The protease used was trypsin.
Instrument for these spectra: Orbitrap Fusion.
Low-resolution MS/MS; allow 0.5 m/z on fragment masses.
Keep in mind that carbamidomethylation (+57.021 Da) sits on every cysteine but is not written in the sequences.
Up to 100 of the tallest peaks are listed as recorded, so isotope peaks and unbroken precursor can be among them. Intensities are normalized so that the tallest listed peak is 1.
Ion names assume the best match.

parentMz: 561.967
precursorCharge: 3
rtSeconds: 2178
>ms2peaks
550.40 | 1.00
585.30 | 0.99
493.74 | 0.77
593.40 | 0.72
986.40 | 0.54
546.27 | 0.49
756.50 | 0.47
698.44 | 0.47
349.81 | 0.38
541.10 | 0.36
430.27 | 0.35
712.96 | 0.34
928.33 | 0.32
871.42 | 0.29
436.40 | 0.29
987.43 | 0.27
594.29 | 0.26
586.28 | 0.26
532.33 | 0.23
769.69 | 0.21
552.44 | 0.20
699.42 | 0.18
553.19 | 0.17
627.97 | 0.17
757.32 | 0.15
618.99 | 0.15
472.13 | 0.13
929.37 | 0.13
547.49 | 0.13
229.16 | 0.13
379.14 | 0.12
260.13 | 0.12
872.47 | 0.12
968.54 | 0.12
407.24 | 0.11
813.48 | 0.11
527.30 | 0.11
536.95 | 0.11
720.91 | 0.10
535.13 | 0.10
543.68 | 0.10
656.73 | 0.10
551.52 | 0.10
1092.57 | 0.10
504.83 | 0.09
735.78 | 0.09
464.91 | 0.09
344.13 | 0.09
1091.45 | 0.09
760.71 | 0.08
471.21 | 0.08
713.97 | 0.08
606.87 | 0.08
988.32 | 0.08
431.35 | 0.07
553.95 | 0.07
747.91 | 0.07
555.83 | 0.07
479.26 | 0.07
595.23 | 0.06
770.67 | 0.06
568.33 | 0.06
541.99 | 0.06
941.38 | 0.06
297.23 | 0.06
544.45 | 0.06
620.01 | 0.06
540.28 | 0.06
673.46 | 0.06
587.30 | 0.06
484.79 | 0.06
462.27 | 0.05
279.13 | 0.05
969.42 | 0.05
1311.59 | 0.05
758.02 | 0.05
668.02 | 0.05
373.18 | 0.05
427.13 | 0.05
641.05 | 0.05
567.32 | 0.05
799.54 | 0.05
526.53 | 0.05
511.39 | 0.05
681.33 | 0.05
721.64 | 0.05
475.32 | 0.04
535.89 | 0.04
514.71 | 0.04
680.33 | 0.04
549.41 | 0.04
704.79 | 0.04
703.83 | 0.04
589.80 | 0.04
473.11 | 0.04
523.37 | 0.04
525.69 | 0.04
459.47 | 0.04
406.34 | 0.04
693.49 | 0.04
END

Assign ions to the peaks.
260.13: y2 +LK; 373.18: y3 +L; 430.27: y4 +G; 593.40: y5 +Y; 756.50: y6 +Y; 871.42: y7 +D; 436.40: y7++; 986.40: y8 +D; 493.74: y8++; 550.40: y9++ +I; 606.87: y10++ +I; 735.78: y12++ +QE; 472.13: b4; 585.30: b5 +I; 698.44: b6 +I; 349.81: b6++; 813.48: b7 +D; 407.24: b7++; 928.33: b8 +D; 464.91: b8++; 1091.45: b9 +Y; 546.27: b9++; 627.97: b10++ +Y; 1311.59: b11 +G; 656.73: b11++; 712.96: b12++ +L; 769.69: b13++ +L; 567.32: b5-H2O; 568.33: b5-NH3; 680.33: b6-H2O; 681.33: b6-NH3; 618.99: b10-H2O++; 431.35: y4 isotope; 473.11: b4 isotope; 586.28: b5 isotope; 594.29: y5 isotope; 699.42: b6 isotope; 757.32: y6 isotope; 872.47: y7 isotope; 929.37: b8 isotope; 987.43: y8 isotope

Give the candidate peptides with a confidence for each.
  LTQEIIDDYYGLLK (near certain, 99%)

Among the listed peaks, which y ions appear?
y2, y3, y4, y5, y6, y7, y8, y9, y10 and y12.

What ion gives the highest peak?
m/z 550.40 is labelled y9++, which refers to the last 9 residues (IDDYYGLLK), charge 2+.